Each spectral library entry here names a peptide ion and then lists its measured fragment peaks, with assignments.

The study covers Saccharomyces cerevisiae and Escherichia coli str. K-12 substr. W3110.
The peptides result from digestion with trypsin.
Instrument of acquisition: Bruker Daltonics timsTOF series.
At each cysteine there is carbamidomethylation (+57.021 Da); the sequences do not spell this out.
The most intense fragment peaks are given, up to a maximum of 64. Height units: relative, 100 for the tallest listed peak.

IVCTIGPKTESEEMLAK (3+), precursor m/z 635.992
BEGIN PEAKS
1) 218.154|2 [y(2)]
2) 244.076|4 [int(CT-H2O)]
3) 262.086|4 [int(CT)]
4) 331.231|3 [y(3)]
5) 350.188|2
6) 357.156|2
7) 373.189|3 [b(3)]
8) 400.162|2
9) 420.664|2
10) 432.190|2 [int(CTIG)]
11) 456.226|2 [b(4)-H2O]
12) 489.278|2
13) 509.262|2
14) 524.216|2
15) 540.837|2
16) 543.253|2
17) 545.924|2
18) 555.646|2
19) 562.258|2
20) 565.274|3 [y(15) 3+]
21) 577.264|2
22) 580.990|2
23) 588.339|2
24) 605.987|2
25) 616.780|5
26) 617.327|3
27) 623.608|2
28) 633.803|2
29) 650.827|3
30) 660.324|9 [y(12) 2+]
31) 660.831|11 [y(12) 2+ isotope]
32) 665.843|2
33) 666.799|2
34) 684.655|3
35) 696.348|3
36) 703.377|3
37) 715.674|2
38) 716.868|9 [y(13) 2+]
39) 720.354|3 [y(6)]
40) 729.334|2
41) 731.831|2
42) 760.359|2
43) 763.497|3
44) 767.362|3
45) 767.393|10 [y(14) 2+]
46) 767.908|3
47) 771.391|2
48) 803.432|3
49) 807.397|4 [y(7)]
50) 839.401|8
51) 846.427|2
52) 889.453|4
53) 927.473|2
54) 932.506|2
55) 936.443|2 [y(8)]
56) 943.471|2
57) 989.423|3
58) 1037.484|2 [y(9)]
59) 1102.514|2
60) 1262.637|8 [y(11)]
61) 1319.668|4 [y(12)]
62) 1331.602|4
63) 1693.809|100 [y(15)]
64) 1792.879|52 [y(16)]
END PEAKS
Match confidence: firm, 99%

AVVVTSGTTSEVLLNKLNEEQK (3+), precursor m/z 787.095
BEGIN PEAKS
1) 270.180|9 [b(3)]
2) 300.192|4 [int(VVT)]
3) 313.183|4
4) 325.184|3
5) 369.244|5 [b(4)]
6) 370.213|4
7) 452.283|3 [b(5)-H2O]
8) 524.209|4
9) 533.251|4 [y(4)]
10) 590.215|3
11) 647.300|6 [y(5)]
12) 658.305|4
13) 663.323|3
14) 671.355|3
15) 692.027|4
16) 718.303|5
17) 724.386|3
18) 725.055|4
19) 742.407|4
20) 744.367|4
21) 747.372|5
22) 760.385|5 [y(6)]
23) 763.332|4
24) 767.355|5
25) 772.415|3 [y(13) 2+]
26) 779.884|3
27) 780.356|4
28) 822.948|9 [y(14) 2+]
29) 831.420|3
30) 870.447|4
31) 888.481|6 [y(7)]
32) 902.500|3
33) 904.480|3
34) 923.462|3
35) 945.994|19
36) 975.497|4
37) 997.052|3
38) 1002.501|4
39) 1035.522|9
40) 1046.573|3
41) 1115.598|3 [y(9)]
42) 1144.591|3
43) 1144.609|6 [y(21) 2+]
44) 1207.558|7
45) 1228.690|3 [y(10)]
46) 1230.697|3
47) 1511.715|5
48) 1571.634|5
49) 1572.753|19
50) 1575.687|13
51) 1576.752|7
52) 1745.928|14 [y(15)]
53) 1802.945|50 [y(16)]
54) 1853.930|4
55) 1889.970|60 [y(17)]
56) 1929.979|4
57) 1972.986|9 [y(18)-H2O]
58) 1991.019|100 [y(18)]
59) 1991.148|4
60) 2073.078|10 [y(19)-NH3]
61) 2090.088|65 [y(19)]
62) 2189.167|51 [y(20)]
63) 2357.069|6
64) 2361.431|7
END PEAKS
Match confidence: firm, 99%

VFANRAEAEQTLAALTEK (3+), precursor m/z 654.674
BEGIN PEAKS
1) 226.146|11
2) 244.166|13
3) 301.182|15
4) 333.155|19 [int(FAN)]
5) 377.199|39 [y(3)]
6) 386.206|13
7) 429.244|11
8) 440.219|15
9) 478.774|16 [y(9)-H2O 2+]
10) 490.259|14
11) 534.269|14
12) 542.777|12
13) 551.251|23
14) 561.324|21 [y(5)]
15) 570.289|17
16) 576.303|11
17) 580.332|12
18) 588.329|15 [b(5)]
19) 600.285|18 [b(11)-H2O 2+]
20) 603.347|27
21) 613.301|29
22) 624.309|14
23) 632.364|62 [y(6)]
24) 632.879|12
25) 664.838|11
26) 689.312|12
27) 690.415|13
28) 702.346|27
29) 712.336|15
30) 723.352|12
31) 739.372|94
32) 741.336|21
33) 745.439|21 [y(7)]
34) 746.458|17
35) 760.368|18
36) 788.406|37 [b(7)]
37) 793.383|29
38) 830.469|12
39) 841.402|20
40) 841.933|13
41) 846.492|42 [y(8)]
42) 852.467|13
43) 870.405|29
44) 873.429|14
45) 888.408|22
46) 888.435|26
47) 909.477|29
48) 919.476|11
49) 931.981|30 [y(17) 2+]
50) 957.510|27 [y(9)-NH3]
51) 966.502|77
52) 970.456|18 [b(9)-H2O]
53) 988.486|56 [b(9)]
54) 1047.550|21
55) 1067.552|95
56) 1105.575|15
57) 1307.684|20
58) 1309.655|32
59) 1309.690|37
60) 1698.870|32 [y(16)-NH3]
61) 1715.879|100 [y(16)]
62) 1715.918|28
63) 1844.932|21 [y(17)-H2O]
64) 1862.964|46 [y(17)]
END PEAKS
Match confidence: good, 90%